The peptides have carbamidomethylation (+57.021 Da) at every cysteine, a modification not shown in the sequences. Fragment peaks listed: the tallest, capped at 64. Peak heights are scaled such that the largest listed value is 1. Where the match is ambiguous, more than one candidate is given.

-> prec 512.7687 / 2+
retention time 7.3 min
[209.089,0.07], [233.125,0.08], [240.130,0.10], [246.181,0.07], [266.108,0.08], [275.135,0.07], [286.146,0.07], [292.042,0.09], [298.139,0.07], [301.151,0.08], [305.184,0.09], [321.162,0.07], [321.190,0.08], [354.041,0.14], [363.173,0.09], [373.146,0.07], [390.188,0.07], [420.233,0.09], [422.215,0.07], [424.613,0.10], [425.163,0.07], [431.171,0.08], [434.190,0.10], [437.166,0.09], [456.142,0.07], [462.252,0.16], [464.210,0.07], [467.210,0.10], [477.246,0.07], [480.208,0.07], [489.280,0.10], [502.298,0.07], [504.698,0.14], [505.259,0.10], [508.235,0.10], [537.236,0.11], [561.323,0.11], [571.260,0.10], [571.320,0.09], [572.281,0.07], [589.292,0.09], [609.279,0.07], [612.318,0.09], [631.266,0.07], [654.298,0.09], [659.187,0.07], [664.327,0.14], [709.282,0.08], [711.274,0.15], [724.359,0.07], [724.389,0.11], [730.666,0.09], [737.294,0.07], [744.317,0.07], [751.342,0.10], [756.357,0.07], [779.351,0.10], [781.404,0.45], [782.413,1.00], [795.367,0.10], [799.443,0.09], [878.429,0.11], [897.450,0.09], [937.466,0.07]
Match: DKGYVTDVK, 99%
Modifications: none; Chemical formula: C45H73N11O16; Calculated mass: 1023.5237 Da; Matched intensity: 21%; Precursor neutral mass: 1023.523 Da; Residues the ladder does not order: D1-K2
Ions assigned: 246.181 is y2 | 301.151 is b3 | 390.188 is b7²⁺ | 462.252 is y4 | 464.210 is b4 | 561.323 is y5 | 664.327 is b6 | 724.389 is y6 | 779.351 is b7 | 781.404 is y7 | 878.429 is b8

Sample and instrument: The protease here was trypsin. Data were collected on timsTOF Pro.